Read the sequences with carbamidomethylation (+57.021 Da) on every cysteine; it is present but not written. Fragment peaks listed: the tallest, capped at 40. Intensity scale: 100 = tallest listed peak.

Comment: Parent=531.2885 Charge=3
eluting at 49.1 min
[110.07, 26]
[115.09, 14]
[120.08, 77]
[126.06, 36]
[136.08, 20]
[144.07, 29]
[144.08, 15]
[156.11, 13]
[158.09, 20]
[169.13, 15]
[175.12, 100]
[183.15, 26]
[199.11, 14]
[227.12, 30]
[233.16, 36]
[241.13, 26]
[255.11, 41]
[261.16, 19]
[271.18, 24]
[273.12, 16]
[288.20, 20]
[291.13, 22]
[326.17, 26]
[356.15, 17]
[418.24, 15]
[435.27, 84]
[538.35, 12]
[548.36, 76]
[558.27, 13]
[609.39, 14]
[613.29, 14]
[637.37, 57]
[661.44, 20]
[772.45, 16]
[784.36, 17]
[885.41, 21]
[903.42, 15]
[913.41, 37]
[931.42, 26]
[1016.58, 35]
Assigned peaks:
175.12	y1 +R
288.20	y2 +L
435.27	y3 +F
548.36	y4 +I
661.44	y5 +I
1016.58	y8 +PEE
637.37	y10 2+ +TR
931.42	b7
158.09	y1-NH3
271.18	y2-NH3
418.24	y3-NH3
558.27	b4-H2O
784.36	b6-H2O
913.41	b7-H2O
144.07	a1
291.13	a2
903.42	a7
233.16	int(IF-CO)
261.16	int(IF)
356.15	int(PEE)
120.08	immonium F
Candidate: (+42.01)-EFTRPEEIIFLR
Probability correct: 0.99
Chemical formula: C74H114N18O21
Calculated mass: 1590.8406 Da
Explained intensity: 66%
Organism: Homo sapiens
Measured neutral mass: 1590.844 Da
Order not fixed by the main ion series: E1-F2, T3-R4, P5-E7

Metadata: The sample derives from Homo sapiens. Digestion protease: trypsin. MS/MS fragmentation: HCD.